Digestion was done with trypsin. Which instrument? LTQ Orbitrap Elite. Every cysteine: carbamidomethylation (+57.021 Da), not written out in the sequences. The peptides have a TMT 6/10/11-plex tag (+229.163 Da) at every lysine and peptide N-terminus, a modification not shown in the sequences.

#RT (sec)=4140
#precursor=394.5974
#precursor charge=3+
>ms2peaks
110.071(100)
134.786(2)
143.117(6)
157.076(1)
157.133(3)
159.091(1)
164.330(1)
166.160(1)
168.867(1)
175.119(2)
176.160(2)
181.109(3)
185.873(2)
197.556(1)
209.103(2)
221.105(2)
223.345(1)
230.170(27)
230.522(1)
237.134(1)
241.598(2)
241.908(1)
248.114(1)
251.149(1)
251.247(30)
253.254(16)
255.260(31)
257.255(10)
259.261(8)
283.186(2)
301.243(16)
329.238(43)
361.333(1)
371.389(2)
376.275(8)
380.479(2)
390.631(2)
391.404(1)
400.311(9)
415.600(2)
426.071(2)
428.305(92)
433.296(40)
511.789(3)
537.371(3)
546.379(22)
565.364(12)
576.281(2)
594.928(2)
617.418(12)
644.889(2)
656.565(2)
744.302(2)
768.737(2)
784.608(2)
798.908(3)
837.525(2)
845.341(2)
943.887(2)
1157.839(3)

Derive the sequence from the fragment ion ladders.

The precursor ion (m/z 394.5974, charge 3+) has a neutral mass of 1180.770 Da.

In the y series, reading runs from the C-terminus and begins at water plus a proton (19.018):
y1 376.275: +357.257 = K(+229.16)
y2 433.296: +57.021 = G
y3 546.379: +113.083 = L/I
y4 617.418: +71.039 = A
From: last y ion; to: whole peptide (MH+); difference: 564.36 = a gap, left open

Start at 1.007 (a proton) and follow the b series from the N-terminus:
b1 329.238: +328.231 = V with the terminal +229.16
b2 428.305: +99.067 = V
b3 565.364: +137.059 = H

Calculated mass 1180.770 Da; matched peptide VVHALGK. The masses do not tell L from I, so that choice is not read from the ladders.

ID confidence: near certain, 98%
Interpreted peaks:
m/z 376.275: y1 +K
m/z 433.296: y2 +G
m/z 546.379: y3 +L
m/z 617.418: y4 +A
m/z 329.238: b1 +V
m/z 428.305: b2 +V
m/z 565.364: b3 +H
m/z 283.186: b3²⁺
m/z 301.243: a1
m/z 400.311: a2
m/z 537.371: a3
m/z 181.109: HA-CO internal
m/z 209.103: HA internal
m/z 237.134: VH internal
m/z 110.071: H immonium
m/z 230.170: whole tag